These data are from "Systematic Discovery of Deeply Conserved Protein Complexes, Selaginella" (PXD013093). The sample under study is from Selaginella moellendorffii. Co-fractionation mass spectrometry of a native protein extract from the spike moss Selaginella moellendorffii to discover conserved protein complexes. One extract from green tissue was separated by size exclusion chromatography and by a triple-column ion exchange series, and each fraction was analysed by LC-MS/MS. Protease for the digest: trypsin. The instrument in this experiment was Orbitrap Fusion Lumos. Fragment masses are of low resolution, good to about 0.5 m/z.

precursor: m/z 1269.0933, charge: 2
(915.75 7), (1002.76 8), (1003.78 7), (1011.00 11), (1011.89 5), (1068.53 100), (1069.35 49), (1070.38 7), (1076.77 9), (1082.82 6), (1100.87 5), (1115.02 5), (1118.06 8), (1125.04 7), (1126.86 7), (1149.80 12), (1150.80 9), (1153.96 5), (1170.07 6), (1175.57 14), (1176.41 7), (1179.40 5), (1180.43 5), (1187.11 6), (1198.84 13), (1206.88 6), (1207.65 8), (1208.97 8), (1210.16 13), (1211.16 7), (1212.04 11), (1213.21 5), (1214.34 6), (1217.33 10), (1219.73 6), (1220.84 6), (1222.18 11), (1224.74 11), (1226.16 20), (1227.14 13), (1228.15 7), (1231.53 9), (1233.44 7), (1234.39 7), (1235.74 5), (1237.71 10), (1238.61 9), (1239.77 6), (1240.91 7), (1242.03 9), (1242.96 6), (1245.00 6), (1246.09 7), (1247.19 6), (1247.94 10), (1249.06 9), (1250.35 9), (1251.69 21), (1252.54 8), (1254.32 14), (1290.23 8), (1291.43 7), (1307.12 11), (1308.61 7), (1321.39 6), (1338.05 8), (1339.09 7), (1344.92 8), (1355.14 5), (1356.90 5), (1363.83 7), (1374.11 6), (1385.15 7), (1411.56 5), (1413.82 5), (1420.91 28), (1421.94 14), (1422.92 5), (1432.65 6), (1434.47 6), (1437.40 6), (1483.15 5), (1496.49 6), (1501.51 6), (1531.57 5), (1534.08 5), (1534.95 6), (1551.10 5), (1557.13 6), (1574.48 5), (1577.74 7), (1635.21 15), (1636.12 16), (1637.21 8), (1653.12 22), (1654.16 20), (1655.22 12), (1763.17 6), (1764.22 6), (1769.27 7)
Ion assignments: 1420.91 y12, 1636.12 y14 M+1, 1635.21 y14, 1421.94 y12 M+1, 1149.80 y9, 1150.80 y9 M+1, 1076.77 y19(2+), 1002.76 y8, 1363.83 y11, 915.75 y7, 1764.22 y15 M+1, 1763.17 y15, 1534.95 y13 M+1, 1100.87 b10-17, 1534.08 y13
Putative peptide: EQQANGFQTLGTLFSSFM(ox)FPDR
Probability correct: 90%
Bond coverage: 9 of 21
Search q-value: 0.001
Observed mass: 2536.172 Da
Order not fixed by the main ion series: E1-Q3, A4-F7, T12-L13, S16-R22